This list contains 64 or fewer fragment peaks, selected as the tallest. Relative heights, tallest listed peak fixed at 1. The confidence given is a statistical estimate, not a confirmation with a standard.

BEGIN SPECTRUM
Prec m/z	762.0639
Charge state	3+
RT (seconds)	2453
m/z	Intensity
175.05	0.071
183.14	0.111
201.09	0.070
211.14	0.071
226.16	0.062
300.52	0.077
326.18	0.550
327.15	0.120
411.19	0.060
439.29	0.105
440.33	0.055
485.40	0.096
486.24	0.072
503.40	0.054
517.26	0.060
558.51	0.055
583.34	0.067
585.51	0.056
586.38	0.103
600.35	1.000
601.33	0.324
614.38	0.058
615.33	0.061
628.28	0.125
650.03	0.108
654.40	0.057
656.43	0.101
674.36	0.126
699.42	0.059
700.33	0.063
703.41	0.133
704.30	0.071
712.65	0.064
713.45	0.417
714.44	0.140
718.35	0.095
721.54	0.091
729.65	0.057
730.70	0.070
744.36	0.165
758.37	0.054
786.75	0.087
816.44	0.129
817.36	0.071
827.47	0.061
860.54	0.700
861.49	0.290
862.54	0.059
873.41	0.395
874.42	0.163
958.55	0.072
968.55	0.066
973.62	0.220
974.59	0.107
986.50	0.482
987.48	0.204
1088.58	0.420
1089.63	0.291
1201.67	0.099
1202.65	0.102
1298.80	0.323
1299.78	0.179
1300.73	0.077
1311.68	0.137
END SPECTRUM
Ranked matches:
* GIKDADSADIPLDIFLPQAER	almost certain, 99%
Elemental formula: C101H162N26O34
Matched intensity: 61%
Bond coverage: 10 of 20
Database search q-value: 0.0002
Precursor neutral mass: 2283.170 Da
Residues whose order the peaks leave open: G1-A8, L16-P17, Q18-E20
Ion assignments:
175.05,y(1)
503.40,y(4)
713.45,y(6)
860.54,y(7)
973.62,y(8)
1088.58,y(9)
1201.67,y(10)
1298.80,y(11)
650.03,y(11)++
758.37,b(8)
873.41,b(9)
986.50,b(10)
1311.68,b(13)
656.43,b(13)++
786.75,b(15)++
968.55,b(10)-H2O
600.35,y(5) or b(6)
714.44,y(6) isotope
861.49,y(7) isotope
874.42,b(9) isotope
974.59,y(8) isotope
987.48,b(10) isotope
1089.63,y(9) isotope
1299.78,y(11) isotope

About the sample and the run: The sample: organism: enrichment culture (Acetobacterium wieringae and Comamonas sp.); material: cells; medium: H2/bicarbonate minimal medium; treatment: no isoprene; time: 10 days. The peptides come from proteins digested with trypsin. Instrument: Orbitrap Fusion Lumos; fragmentation: HCD. Fragment masses are of low resolution, good to about 0.5 m/z.